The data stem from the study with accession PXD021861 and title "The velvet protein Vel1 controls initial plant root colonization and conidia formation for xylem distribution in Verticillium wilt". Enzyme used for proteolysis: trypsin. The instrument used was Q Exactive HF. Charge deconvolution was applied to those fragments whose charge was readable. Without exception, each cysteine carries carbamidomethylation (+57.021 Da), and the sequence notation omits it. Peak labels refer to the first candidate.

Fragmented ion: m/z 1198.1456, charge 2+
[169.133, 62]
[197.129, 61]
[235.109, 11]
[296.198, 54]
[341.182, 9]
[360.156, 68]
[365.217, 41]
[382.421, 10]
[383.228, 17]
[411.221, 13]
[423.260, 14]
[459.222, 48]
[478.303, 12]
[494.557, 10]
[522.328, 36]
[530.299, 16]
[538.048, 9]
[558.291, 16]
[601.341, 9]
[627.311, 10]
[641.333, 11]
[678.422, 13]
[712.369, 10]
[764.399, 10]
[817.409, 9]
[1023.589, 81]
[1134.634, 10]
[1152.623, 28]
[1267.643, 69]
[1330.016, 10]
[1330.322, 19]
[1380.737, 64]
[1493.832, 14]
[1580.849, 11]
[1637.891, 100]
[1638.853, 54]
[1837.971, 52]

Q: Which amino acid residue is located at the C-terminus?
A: Lysine, K.

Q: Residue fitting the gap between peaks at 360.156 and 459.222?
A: The observed gap, 99.066, agrees with the residue mass of valine (V), 99.068.

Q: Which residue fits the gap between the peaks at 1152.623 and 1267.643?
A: The gap comes to 115.020. The residue that fits is aspartate (D), residue mass 115.027.

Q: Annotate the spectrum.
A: 1637.89 [y15]; 1023.59 [y9]; 1267.64 [y11]; 360.16 [b3]; 1380.74 [y12]; 169.13 [int(PV-28)]; 197.13 [int(PV)]; 296.20 [int(PVV)]; 1837.97 [y17]; 459.22 [b4]; 522.33 [y4]; 1152.62 [y10]; 383.23 [int(PVVS)]; 558.29 [b5]; 530.30 [a5]; 423.26 [y3]; 1493.83 [y13]; 678.42 [y6]; 235.11 [a2]; 1580.85 [y14]; 627.31 [b6-18]; 1134.63 [y10-18]

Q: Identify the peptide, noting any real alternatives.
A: DFPVVSIGSLLDEPFTGVVYLK (secure)